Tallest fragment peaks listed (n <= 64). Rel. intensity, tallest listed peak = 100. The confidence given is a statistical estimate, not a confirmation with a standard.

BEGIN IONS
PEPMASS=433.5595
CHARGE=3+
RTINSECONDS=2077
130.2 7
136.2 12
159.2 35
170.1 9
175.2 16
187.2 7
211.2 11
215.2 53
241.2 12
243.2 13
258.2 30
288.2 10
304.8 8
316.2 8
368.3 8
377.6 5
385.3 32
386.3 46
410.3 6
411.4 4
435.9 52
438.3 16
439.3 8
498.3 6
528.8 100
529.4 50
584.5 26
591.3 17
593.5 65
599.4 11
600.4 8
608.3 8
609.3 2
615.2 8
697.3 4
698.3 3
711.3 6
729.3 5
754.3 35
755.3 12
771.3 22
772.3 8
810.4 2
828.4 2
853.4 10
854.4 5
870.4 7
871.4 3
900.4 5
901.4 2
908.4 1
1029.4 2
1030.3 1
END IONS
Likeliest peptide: LEWVYGYRGR (very high, 99%)
PTMs: none
Chemical formula: C61H87N17O15
Intensity explained: 64%
Bond coverage: 6 of 9
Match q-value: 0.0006
From protein: Echinoderm microtubule-associated protein-like 1 (Eml1, Q05BC3)
Organism: Mus musculus
Precursor neutral mass: 1297.657 Da
Ion assignments: 175.2 is y1, 608.3 is y5, 304.8 is y5++, 771.3 is y6, 386.3 is y6++, 258.2 is y6+++, 870.4 is y7, 435.9 is y7++, 528.8 is y8++, 593.5 is y9++, 243.2 is b2, 591.3 is y5-NH3, 853.4 is y7-NH3, 584.5 is y9-H2O++, 215.2 is a2, 136.2 is imm. Y, 159.2 is imm. W, 609.3 is y5 13C, 772.3 is y6 13C, 854.4 is y7-NH3 13C, 871.4 is y7 13C

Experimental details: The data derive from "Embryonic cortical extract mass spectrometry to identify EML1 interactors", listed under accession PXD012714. The sample was taken from Mus musculus. Cleavage enzyme: trypsin. MS/MS on Orbitrap Fusion, fragmentation by HCD. The fragment scans are low resolution (about ±0.5 m/z).